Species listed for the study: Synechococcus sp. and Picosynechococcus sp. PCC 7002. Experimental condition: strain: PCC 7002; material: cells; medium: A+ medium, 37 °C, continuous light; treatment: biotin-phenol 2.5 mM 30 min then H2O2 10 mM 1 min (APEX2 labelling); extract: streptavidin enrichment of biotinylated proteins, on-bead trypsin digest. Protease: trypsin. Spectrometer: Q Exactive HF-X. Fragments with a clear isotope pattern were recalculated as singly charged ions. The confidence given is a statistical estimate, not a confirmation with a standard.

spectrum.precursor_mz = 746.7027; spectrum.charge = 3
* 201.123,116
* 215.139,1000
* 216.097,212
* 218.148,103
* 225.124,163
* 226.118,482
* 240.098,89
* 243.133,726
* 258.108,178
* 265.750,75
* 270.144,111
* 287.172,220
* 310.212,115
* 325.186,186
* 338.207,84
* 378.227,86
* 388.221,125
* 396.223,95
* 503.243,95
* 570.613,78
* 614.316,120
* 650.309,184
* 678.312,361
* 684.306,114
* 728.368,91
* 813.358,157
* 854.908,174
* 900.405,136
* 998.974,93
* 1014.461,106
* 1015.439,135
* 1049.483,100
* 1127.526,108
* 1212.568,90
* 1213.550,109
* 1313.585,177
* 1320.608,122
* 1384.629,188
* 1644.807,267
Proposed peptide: ELISSPQVATYDQKPEM(+15.99)SAK
Certainty: probable
Precursor error: -1.0 ppm | Explained intensity: 65% | Cleavages seen: 8 of 19 | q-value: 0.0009 | Protein match: 2,3-bisphosphoglycerate-independent phosphoglycerate mutase (gpmI, B1XJ47)
Annotated peaks:
y2-NH3: 201.123
a2: 215.139
y2: 218.148
b2-H2O: 225.124
int PQ: 226.118
b2: 243.133
y3-H2O: 287.172
int PQV: 325.186
b3-H2O: 338.207
int PQVA: 396.223
y6: 678.312
y12-NH3++: 684.306
y15++: 854.908
y9: 1049.483
y10: 1212.568
y11: 1313.585
y12: 1384.629
y15-CH4SO: 1644.807